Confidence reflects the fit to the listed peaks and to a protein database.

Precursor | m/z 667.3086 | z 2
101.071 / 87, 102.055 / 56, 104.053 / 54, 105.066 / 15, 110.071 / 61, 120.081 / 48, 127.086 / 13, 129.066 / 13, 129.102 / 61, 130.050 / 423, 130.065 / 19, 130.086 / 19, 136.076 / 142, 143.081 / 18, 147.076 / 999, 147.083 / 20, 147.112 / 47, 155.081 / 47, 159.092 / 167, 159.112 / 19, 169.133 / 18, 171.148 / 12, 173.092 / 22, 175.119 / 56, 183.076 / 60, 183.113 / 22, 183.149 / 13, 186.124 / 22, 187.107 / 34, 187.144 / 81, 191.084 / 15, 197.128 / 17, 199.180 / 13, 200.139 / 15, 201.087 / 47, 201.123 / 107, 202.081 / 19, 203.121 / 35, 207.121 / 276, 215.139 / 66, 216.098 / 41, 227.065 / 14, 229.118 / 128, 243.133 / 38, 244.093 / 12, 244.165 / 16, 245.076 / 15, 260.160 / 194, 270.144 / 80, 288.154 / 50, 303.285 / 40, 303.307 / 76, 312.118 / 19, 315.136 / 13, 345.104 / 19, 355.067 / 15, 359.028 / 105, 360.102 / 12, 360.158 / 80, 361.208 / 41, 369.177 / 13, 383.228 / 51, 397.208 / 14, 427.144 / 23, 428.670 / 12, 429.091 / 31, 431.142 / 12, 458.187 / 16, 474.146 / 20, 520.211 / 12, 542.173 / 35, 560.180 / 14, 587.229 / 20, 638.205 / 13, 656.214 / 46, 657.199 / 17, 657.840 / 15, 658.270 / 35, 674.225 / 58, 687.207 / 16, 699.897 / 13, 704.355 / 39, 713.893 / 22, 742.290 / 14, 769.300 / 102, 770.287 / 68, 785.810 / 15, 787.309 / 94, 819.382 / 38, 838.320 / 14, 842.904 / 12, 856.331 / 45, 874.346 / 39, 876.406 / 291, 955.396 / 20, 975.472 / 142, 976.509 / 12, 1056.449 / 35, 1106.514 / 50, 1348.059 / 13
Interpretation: EAEDDNISVTIQ (99%)
PTMs: none | Formula: C54H88N14O25 | Precursor error: -1.4 ppm | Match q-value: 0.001 | Protein match: SAFB-like transcription modulator (Sltm, Q8CH25) | Location: 237-248 | Taxon: Mus musculus | Order not fixed by the main ion series: E1-A2, E3-D5
Fragment annotation: y(1) 147.08; y(1)-NH3 130.05; y(2) 260.16; int. IS 201.12; b(7)-H2O 769.30; b(7) 787.31; immonium Q 101.07; int. TI-CO 187.14; int. SVT-H2O 270.14; b(7)-NH3 770.29; int. TI 215.14; b(2)-H2O 183.08; b(6) 674.23; a(1) 102.06; int. SVT 288.15; b(2) 201.09; b(6)-H2O 656.21; b(8)-H2O 856.33; y(3) 361.21; b(8) 874.35; y(2)-NH3 243.13; b(10)-H2O 1056.45; b(5)-H2O 542.17; int. SV 187.11; b(4)-H2O 427.14; int. IS-H2O 183.11; a(2) 173.09; b(9)-H2O 955.40; int. EDDN 474.15; b(3)-H2O 312.12; int. DDN 345.10; int. SV-CO 159.11; b(6)-NH3 657.20; int. TI-H2O 197.13; int. DDNI 458.19; int. ED 245.08; int. ED-H2O 227.07; b(5) 560.18; y(1)-H2O 129.07; int. AEDD 431.14; int. EDD 360.10

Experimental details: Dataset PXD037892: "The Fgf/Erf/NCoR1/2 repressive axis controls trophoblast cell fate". Origin (species): Mus musculus. Proteins were digested with trypsin. Precursor fragmentation: HCD.